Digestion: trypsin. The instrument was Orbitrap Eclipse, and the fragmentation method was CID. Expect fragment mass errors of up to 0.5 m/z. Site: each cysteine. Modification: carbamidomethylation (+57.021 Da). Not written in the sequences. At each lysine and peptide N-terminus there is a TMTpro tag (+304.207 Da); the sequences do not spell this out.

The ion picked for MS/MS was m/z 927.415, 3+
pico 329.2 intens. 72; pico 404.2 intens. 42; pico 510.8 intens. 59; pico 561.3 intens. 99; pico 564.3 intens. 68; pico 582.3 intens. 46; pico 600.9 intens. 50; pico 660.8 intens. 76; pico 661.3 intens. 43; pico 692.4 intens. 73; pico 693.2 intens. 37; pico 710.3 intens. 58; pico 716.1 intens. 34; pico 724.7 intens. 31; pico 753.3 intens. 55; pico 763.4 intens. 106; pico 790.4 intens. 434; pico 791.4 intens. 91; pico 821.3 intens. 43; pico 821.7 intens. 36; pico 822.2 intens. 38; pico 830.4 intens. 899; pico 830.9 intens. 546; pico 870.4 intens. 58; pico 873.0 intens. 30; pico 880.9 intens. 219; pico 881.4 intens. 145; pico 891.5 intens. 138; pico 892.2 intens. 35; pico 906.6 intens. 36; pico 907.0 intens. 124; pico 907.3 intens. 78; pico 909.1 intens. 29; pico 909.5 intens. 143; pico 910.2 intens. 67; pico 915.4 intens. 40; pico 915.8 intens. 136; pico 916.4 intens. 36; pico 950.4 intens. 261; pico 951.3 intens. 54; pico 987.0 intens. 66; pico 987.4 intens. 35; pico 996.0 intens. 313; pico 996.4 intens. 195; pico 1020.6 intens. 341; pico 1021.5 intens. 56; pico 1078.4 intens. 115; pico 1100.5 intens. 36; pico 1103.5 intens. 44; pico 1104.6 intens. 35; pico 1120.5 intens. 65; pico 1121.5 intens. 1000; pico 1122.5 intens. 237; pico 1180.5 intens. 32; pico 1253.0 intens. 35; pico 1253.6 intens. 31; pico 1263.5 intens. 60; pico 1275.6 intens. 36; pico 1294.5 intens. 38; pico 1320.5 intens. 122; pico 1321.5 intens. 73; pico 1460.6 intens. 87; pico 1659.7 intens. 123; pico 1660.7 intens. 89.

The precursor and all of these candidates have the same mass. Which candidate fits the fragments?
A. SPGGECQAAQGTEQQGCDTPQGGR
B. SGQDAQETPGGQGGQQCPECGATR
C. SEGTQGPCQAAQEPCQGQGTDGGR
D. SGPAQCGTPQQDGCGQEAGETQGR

Result: B, SGQDAQETPGGQGGQQCPECGATR. Series b and y, matched ions: 3 for A, 20 for B, 8 for C and 1 for D.

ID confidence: almost certain, 99%
Annotated peaks: 329.2 (y3-H2O+), 404.2 (y4+), 561.3 (b8++), 564.3 (y5+), 660.8 (y12++), 692.4 (b4+), 724.7 (y13++), 753.3 (y14++), 763.4 (b5+), 790.4 (y7+), 791.4 (y7+ isotope), 821.3 (y16-H2O++), 830.4 (y16++), 880.9 (y17++), 891.5 (b6+), 907.0 (b16-H2O++), 915.8 (b16++), 950.4 (y8+), 951.3 (y8+ isotope), 987.0 (b17-H2O++), 996.0 (b17++), 1020.6 (b7+), 1021.5 (b7+ isotope), 1078.4 (y9+), 1103.5 (b8-H2O+), 1121.5 (b8+), 1122.5 (b8+ isotope), 1253.0 (b22++), 1263.5 (y11+), 1275.6 (b10+), 1294.5 (b23-H2O++), 1320.5 (y12+), 1321.5 (y12+ isotope), 1460.6 (b12+), 1659.7 (y16+), 1660.7 (y16+ isotope)